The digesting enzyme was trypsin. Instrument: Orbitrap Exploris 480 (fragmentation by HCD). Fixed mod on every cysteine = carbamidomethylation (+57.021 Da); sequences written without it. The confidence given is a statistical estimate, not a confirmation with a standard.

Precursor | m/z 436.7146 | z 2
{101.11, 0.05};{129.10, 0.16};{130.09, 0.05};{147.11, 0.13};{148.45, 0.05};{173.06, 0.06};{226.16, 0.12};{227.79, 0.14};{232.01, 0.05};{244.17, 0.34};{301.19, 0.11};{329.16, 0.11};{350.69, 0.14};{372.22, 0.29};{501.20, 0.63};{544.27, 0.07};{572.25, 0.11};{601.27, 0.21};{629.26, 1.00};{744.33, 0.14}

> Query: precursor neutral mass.
Subtract 1.00728 from the m/z and multiply the result by 2: 871.415 Da.

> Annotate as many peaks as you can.
y1 = 147.11, y2 = 244.17, y3 = 301.19, y4 = 372.22, y6 = 544.27, y7^2 = 350.69, b2 = 173.06, b3 = 329.16, b5 = 501.20, b6 = 572.25, b7 = 629.26, y1-H2O = 129.10, y1-NH3 = 130.09, y2-H2O = 226.16, a7 = 601.27, imm(K) = 101.11

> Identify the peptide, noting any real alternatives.
GDRGDAGPK (prob. 0.99)

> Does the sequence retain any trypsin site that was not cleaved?
1: after R3.